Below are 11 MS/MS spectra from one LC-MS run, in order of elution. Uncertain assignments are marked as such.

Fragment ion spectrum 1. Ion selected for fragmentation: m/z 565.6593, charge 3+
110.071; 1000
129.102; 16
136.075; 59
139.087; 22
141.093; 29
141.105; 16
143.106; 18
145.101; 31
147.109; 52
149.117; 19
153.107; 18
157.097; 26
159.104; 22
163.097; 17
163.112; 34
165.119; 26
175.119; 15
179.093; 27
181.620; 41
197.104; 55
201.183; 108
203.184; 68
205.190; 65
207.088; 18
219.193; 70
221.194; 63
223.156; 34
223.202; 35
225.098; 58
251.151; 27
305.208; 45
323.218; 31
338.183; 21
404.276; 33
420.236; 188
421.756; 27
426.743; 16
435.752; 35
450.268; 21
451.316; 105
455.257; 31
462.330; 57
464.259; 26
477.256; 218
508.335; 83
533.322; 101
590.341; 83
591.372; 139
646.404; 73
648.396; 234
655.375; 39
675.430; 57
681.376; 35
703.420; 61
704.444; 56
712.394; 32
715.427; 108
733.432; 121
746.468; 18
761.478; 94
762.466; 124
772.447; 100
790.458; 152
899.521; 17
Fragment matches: 110.071 (imm. H) | 420.236 (b1) | 591.372 (y3-CH4SO) | 733.432 (b4) | 715.427 (b4-H2O) | 451.316 (y1) | 533.322 (b2) | 646.404 (b3) | 655.375 (y3) | 455.257 (b5-H2O(2+)) | 464.259 (b5(2+))
Potential peptides:
1. (+304.21)-DILSH(+57.02)LGM(+15.99)K(+304.21): speculative
2. (+304.21)-D(+57.02)ILSHLGM(+15.99)K(+304.21): speculative

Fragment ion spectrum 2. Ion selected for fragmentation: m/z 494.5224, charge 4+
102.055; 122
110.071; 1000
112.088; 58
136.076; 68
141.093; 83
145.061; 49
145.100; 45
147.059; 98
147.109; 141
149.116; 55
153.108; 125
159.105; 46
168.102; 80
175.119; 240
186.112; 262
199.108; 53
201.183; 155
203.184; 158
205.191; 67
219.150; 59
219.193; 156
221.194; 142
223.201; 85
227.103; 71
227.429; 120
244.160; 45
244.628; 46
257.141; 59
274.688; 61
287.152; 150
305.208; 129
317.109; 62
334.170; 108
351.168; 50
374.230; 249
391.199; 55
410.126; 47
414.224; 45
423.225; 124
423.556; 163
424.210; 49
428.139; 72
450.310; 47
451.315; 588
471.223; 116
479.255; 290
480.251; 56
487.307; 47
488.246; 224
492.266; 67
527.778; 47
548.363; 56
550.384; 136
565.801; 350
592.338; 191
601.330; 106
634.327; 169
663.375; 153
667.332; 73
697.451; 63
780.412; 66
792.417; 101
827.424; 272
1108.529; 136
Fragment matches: 451.315 (y1) | 479.255 (b1) | 592.338 (b2) | 663.375 (b3) | 550.384 (y2) | 305.208 (whole tag) | 102.055 (imm. E) | 792.417 (b4) | 697.451 (y3)
Potential peptides:
1. (+304.21)-C(+71.04)LAEGSGDVAFVK(+304.21): good
Mods: an iTRAQ 8-plex tag on the N-terminus, propionamide on C1 and an iTRAQ 8-plex tag on K13; Intensity explained: 21%; Bond coverage: 7 of 12; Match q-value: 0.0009

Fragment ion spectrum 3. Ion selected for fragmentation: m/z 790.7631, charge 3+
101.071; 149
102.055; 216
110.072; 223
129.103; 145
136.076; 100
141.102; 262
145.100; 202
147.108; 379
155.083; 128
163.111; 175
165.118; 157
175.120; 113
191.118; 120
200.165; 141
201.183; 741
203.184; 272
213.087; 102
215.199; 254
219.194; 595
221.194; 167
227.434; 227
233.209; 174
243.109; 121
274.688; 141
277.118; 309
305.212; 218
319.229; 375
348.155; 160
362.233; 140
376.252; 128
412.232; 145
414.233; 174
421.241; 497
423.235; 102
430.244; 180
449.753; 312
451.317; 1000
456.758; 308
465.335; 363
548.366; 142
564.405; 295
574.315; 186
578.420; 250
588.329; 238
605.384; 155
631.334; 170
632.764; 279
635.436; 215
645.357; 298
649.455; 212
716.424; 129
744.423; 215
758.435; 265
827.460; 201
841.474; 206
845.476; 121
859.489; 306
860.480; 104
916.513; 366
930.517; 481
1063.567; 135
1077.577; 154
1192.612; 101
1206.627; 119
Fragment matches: no ion series assigned
Potential peptides: unidentified

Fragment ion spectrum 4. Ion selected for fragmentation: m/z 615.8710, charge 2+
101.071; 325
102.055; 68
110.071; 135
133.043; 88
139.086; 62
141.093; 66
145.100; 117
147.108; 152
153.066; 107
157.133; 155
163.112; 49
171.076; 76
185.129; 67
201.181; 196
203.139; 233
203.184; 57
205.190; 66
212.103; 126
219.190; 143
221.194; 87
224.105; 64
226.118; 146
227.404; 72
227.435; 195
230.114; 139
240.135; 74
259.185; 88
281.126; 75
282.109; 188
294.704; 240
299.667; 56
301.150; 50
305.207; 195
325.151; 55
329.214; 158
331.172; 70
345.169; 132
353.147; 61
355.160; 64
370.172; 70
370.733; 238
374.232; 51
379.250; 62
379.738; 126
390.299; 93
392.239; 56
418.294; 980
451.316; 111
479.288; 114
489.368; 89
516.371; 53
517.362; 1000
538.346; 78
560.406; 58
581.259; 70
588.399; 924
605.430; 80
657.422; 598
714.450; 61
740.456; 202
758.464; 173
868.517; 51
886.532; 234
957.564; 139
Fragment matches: 517.362 (b2) | 418.294 (b1) | 588.399 (b3) | 657.422 (b4) | 101.071 (imm. Q) | 886.532 (b6) | 203.139 (y2) | 740.456 (b5-H2O) | 758.464 (b5) | 230.114 (internal TQ) | 957.564 (b7) | 212.103 (internal TQ-H2O) | 153.066 (internal S(-18.01)T-H2O) | 390.299 (a1) | 489.368 (a2) | 171.076 (internal S(-18.01)T) | 240.135 (internal VAS(-18.01)) | 370.172 (internal AS(-18.01)TQ) | 185.129 (y2-H2O) | 560.406 (a3) | 868.517 (b6-H2O) | 301.150 (internal TQA)
Potential peptides:
1. (+304.21)-LVAS(-18.01)TQAALA: good
Mods: an iTRAQ 8-plex tag on the N-terminus and dehydration on S4; Intensity explained: 57%; Bond coverage: 8 of 9; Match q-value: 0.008

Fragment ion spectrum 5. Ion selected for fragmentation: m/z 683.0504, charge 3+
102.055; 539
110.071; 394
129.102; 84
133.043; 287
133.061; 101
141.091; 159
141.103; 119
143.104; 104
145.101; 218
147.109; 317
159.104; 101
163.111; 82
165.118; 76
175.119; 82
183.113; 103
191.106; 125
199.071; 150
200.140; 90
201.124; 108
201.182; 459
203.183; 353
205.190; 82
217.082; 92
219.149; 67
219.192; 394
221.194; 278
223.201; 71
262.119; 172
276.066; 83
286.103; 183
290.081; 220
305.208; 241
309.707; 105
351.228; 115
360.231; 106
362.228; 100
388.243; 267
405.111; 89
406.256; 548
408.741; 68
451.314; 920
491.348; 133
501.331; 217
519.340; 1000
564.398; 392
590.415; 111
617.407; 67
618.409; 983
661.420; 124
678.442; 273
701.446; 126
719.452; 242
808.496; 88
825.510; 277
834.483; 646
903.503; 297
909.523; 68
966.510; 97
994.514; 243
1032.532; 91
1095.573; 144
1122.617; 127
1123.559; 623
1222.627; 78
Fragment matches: 519.340 (b2) | 618.409 (b3) | 451.314 (y1) | 834.483 (b5) | 1123.559 (b7) | 406.256 (b1) | 102.055 (imm. E) | 564.398 (y2) | 133.043 (imm. C(cam)) | 825.510 (y4) | 678.442 (y3) | 994.514 (b6) | 719.452 (b4) | 305.208 (whole tag) | 290.081 (internal C(+57.02)E) | 501.331 (b2-H2O) | 262.119 (internal FN) | 199.071 (internal TN(+0.98)-H2O) | 491.348 (a2) | 701.446 (b4-H2O) | 661.420 (y3-NH3) | 590.415 (a3) | 201.124 (internal VT) | 183.113 (internal VT-H2O) | 217.082 (internal TN(+0.98)) | 276.066 (internal N(+0.98)C(+57.02)) | 1222.627 (b8)
Potential peptides:
1. (+304.21)-TIVTN(+0.98)C(+57.02)EVFNLK(+304.21): firm
Mods: an iTRAQ 8-plex tag on the N-terminus, deamidation on N5, carbamidomethylation on C6 and an iTRAQ 8-plex tag on K12; Intensity explained: 61%; Bond coverage: 11 of 11; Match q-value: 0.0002

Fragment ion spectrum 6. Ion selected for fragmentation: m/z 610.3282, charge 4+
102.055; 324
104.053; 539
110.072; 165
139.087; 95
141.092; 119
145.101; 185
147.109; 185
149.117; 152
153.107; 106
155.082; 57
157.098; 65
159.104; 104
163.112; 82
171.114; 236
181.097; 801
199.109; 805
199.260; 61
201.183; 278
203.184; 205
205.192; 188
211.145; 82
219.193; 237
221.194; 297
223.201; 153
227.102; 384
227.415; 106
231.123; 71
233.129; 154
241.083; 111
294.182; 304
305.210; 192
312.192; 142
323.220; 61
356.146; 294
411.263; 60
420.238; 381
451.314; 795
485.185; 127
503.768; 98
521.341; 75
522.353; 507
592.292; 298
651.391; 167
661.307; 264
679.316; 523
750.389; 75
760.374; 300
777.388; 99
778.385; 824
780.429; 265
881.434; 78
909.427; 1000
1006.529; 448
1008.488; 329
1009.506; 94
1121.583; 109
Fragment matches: 909.427 (b6) | 778.385 (b5) | 199.109 (internal PT) | 181.097 (internal PT-H2O) | 451.314 (y1) | 104.053 (imm. M) | 679.316 (b4) | 522.353 (y2) | 1006.529 (y6) | 227.102 (internal PE) | 420.238 (b1) | 1008.488 (b7) | 102.055 (imm. E) | 294.182 (internal LPT-H2O) | 760.374 (b5-H2O) | 592.292 (b3) | 356.146 (internal PEE) | 780.429 (y4) | 661.307 (b4-H2O) | 171.114 (internal PT-CO) | 305.210 (whole tag) | 651.391 (y3) | 312.192 (internal LPT) | 485.185 (internal PEEE) | 1121.583 (b8) | 503.768 (y6(2+)) | 211.145 (internal LP) | 881.434 (a6) | 750.389 (a5)
Potential peptides:
1. (+304.21)-N(+0.98)GDSVMVLPTIPEEEAK(+304.21): firm
Mods: an iTRAQ 8-plex tag on the N-terminus, deamidation on N1 and an iTRAQ 8-plex tag on K17; Intensity explained: 75%; Bond coverage: 12 of 16; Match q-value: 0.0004

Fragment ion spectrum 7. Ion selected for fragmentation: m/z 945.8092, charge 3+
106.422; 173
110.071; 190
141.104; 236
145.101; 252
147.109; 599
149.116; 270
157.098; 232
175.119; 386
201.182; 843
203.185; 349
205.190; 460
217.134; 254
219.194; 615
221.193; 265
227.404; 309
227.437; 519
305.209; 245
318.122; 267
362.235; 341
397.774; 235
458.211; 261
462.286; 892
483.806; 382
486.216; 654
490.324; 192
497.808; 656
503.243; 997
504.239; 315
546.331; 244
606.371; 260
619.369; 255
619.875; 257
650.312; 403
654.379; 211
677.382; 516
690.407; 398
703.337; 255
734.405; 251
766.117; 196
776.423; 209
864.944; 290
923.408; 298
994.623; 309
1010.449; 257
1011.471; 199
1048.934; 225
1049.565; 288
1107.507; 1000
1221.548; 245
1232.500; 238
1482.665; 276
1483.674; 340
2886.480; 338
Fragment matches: 1107.507 (y9) | 503.243 (y4) | 462.286 (b3(2+)) | 497.808 (b4(2+)) | 486.216 (y4-NH3) | 677.382 (b7(2+)) | 650.312 (y5) | 175.119 (y1) | 362.235 (b1) | 1483.674 (y12 M+1) | 994.623 (b4) | 923.408 (y7) | 1482.665 (y12) | 318.122 (y2-NH3) | 619.875 (b6(2+)) | 1010.449 (y8) | 734.405 (b8(2+)) | 1221.548 (y10) | 546.331 (b5(2+)) | 397.774 (b2(2+))
Potential peptides:
1. (+304.21)-GK(+304.21)EAPFN(+0.98)NFNPSC(+57.02)LFPAC(+57.02)R: good
Mods: an iTRAQ 8-plex tag on the N-terminus, an iTRAQ 8-plex tag on K2, deamidation on N7, carbamidomethylation on C13 and carbamidomethylation on C18; Intensity explained: 46%; Bond coverage: 15 of 18; From protein: Carbonic anhydrase (CA3, A0A452ECP7); Taxon: Capra hircus

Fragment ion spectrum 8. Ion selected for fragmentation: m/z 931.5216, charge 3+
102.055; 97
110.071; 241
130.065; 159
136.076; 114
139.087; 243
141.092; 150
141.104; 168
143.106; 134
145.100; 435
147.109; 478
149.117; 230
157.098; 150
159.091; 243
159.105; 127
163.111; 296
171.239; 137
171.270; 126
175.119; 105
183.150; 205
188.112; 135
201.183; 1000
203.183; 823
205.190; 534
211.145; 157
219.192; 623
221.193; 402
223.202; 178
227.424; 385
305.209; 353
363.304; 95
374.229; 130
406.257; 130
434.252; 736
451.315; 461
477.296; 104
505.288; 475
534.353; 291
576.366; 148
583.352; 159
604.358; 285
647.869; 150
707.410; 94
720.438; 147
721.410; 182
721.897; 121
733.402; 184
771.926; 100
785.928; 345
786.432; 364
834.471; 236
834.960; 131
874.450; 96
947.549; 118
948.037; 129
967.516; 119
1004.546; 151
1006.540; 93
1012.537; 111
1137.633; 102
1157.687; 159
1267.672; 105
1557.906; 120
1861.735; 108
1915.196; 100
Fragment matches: 434.252 (b1) | 505.288 (b2) | 451.315 (y1) | 786.432 (b8(2+) M+1) | 305.209 (whole tag) | 785.928 (b8(2+)) | 534.353 (y2-CH4SO) | 604.358 (b3) | 159.091 (imm. W) | 834.471 (b9(2+)) | 733.402 (b4) | 721.410 (b7(2+)) | 1157.687 (y7-CH4SO) | 583.352 (b5(2+)) | 1004.546 (b12(2+)) | 647.869 (b6(2+)) | 576.366 (a3) | 406.257 (a1) | 947.549 (b11(2+)) | 477.296 (a2) | 102.055 (imm. E)
Potential peptides:
1. (+304.21)-EAVEK(+304.21)EFEPLLNWM(+15.99)K(+304.21) at M+1: tentative
2. (+304.21)-EAVEK(+304.21)EFEPLLN(+0.98)WM(+15.99)K(+304.21): speculative
3. (+304.21)-EAVEK(+304.21)EFEPLLNW(+15.99)MK(+304.21) at M+1: speculative
From protein: Endoplasmin (HSP90B1, A0A452E1J7); Taxon: Capra hircus

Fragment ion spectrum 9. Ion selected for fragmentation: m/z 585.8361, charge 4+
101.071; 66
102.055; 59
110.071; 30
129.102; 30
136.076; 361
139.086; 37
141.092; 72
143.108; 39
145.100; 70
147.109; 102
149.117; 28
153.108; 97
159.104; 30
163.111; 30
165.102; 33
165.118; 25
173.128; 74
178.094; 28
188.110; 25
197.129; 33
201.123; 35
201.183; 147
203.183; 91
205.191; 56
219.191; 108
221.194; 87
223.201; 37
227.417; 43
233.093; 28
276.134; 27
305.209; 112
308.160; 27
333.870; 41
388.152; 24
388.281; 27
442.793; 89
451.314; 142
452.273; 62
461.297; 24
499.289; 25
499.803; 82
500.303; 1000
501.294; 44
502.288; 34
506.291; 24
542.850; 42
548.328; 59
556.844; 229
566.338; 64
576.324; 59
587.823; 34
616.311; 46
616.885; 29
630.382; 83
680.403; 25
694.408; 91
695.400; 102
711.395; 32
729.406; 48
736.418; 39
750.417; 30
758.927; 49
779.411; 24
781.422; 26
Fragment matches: no ion series assigned
Potential peptides: none found

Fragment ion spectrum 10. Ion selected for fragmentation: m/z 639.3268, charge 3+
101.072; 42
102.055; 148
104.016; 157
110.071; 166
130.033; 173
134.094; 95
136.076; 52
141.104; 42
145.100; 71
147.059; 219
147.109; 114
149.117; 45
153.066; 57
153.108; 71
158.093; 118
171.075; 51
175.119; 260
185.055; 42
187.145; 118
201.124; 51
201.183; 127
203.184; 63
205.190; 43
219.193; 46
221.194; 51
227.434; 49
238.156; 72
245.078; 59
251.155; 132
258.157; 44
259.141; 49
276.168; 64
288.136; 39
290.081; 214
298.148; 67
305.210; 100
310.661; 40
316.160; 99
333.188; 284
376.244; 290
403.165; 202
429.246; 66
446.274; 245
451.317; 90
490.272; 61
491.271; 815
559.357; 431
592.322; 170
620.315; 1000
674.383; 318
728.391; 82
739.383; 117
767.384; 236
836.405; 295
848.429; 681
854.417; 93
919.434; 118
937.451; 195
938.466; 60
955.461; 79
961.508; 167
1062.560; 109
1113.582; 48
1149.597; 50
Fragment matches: 620.315 (b3) | 491.271 (b2) | 848.429 (y7) | 559.357 (y5) | 674.383 (y6) | 836.405 (b5-H2O) | 376.244 (b1) | 333.188 (y3) | 175.119 (y1) | 446.274 (y4) | 767.384 (b4) | 290.081 (internal C(+71.04)D) | 403.165 (internal LC(+71.04)D) | 937.451 (b6-H2O) | 592.322 (a3) | 961.508 (y8) | 102.055 (imm. E) | 158.093 (y1-NH3) | 1062.560 (y9) | 305.210 (whole tag) | 316.160 (y3-NH3) | 854.417 (b5) | 955.461 (b6) | 429.246 (y4-NH3) | 276.168 (y2) | 245.078 (internal DE) | 1149.597 (y10) | 259.141 (y2-NH3) | 258.157 (y2-H2O) | 288.136 (internal LC(+71.04))
Potential peptides:
1. (+304.21)-ADEFSTLC(+71.04)DLLGTR: good
Mods: an iTRAQ 8-plex tag on the N-terminus and propionamide on C8; Intensity explained: 71%; Bond coverage: 13 of 13; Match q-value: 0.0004

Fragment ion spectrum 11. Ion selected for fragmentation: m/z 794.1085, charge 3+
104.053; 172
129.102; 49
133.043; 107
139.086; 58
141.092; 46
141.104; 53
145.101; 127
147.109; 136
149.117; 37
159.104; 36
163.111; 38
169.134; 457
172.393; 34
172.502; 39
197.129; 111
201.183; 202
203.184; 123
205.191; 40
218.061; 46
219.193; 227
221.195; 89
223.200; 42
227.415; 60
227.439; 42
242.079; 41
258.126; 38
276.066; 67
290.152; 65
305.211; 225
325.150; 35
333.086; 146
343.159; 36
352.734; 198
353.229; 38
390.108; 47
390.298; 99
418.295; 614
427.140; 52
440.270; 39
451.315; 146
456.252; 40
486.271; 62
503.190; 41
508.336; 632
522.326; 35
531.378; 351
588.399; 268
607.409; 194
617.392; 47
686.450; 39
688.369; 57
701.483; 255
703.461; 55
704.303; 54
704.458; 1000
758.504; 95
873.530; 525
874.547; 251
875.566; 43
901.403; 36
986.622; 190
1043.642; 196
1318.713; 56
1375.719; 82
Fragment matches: 704.458 (y4) | 508.336 (y2) | 418.295 (b1) | 873.530 (b6) | 169.134 (internal PV-CO) | 531.378 (b2) | 588.399 (b3) | 701.483 (b4) | 305.211 (whole tag) | 352.734 (y4(2+)) | 1043.642 (b8) | 607.409 (y3) | 986.622 (b7) | 104.053 (imm. M) | 333.086 (internal GC(+57.02)N(+0.98)) | 451.315 (y1) | 197.129 (internal PV) | 133.043 (imm. C(cam)) | 390.298 (a1) | 758.504 (b5) | 1375.719 (b11) | 276.066 (internal C(+57.02)N(+0.98)) | 1318.713 (b10) | 390.108 (internal GC(+57.02)N(+0.98)G) | 218.061 (internal GC(+57.02)) | 686.450 (y4-H2O) | 343.159 (internal GLGD)
Potential peptides:
1. (+304.21)-ILGLGDLGC(+57.02)N(+0.98)GMGIPVGK(+304.21): good
Mods: an iTRAQ 8-plex tag on the N-terminus, carbamidomethylation on C9, deamidation on N10 and an iTRAQ 8-plex tag on K18; Intensity explained: 72%; Bond coverage: 14 of 17

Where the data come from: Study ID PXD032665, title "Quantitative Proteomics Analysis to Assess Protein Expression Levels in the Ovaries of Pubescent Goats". Species: Capra hircus. Experimental condition: strain: Anhui white goat; material: ovary; itraq mix: prepubertal and pubertal ovaries. Proteins were cut into peptides with trypsin. The data come from Q Exactive HF.